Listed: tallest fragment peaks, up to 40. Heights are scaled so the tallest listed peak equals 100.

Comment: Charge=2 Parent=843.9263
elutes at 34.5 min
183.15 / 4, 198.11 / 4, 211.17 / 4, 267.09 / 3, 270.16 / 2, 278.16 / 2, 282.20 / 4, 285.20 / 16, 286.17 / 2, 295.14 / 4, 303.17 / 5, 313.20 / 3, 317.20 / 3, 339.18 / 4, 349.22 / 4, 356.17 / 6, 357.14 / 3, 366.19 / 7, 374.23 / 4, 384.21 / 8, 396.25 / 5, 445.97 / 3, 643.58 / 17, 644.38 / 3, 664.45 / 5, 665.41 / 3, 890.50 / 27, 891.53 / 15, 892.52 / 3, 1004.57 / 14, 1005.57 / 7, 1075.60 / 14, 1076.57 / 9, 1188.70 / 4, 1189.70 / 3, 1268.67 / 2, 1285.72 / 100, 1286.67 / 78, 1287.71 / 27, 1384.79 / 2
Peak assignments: 317.20 = y3+ +AAR; 664.45 = y6+ +AFE; 890.50 = y8+ +PE; 445.97 = y8++; 1004.57 = y9+ +N; 1075.60 = y10+ +A; 1188.70 = y11+ +L; 1285.72 = y12+ +P; 643.58 = y12++; 1384.79 = y13+ +V; 303.17 = b4+; 1268.67 = y12-NH3+; 198.11 = b3-H2O+; 285.20 = b4-H2O+; 384.21 = b5-H2O+; 374.23 = a5+; 891.53 = y8+ M+1; 1189.70 = y11+ M+1; 1286.67 = y12+ M+1
Top candidate: GSASVPLANPEAFEAAR
How sure: near certain
Next best: none in contention
Mods: none
Calculated mass: 1685.8373 Da
Share of listed intensity explained: 75%
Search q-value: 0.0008
Measured neutral mass: 1685.838 Da
Residues the ladder does not order: G1-S4, P10-E11, A12-E14, A15-R17

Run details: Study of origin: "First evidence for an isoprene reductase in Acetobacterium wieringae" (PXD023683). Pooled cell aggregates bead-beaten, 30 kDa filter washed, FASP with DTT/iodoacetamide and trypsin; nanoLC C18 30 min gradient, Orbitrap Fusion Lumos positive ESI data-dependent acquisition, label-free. Experimental condition: organism: enrichment culture (Acetobacterium wieringae and Comamonas sp.); material: cells; medium: H2/bicarbonate minimal medium; treatment: isoprene; time: 10 days. The digest was prepared with trypsin. Instrument: Orbitrap Fusion Lumos, HCD. Expect fragment mass errors of up to 0.5 m/z.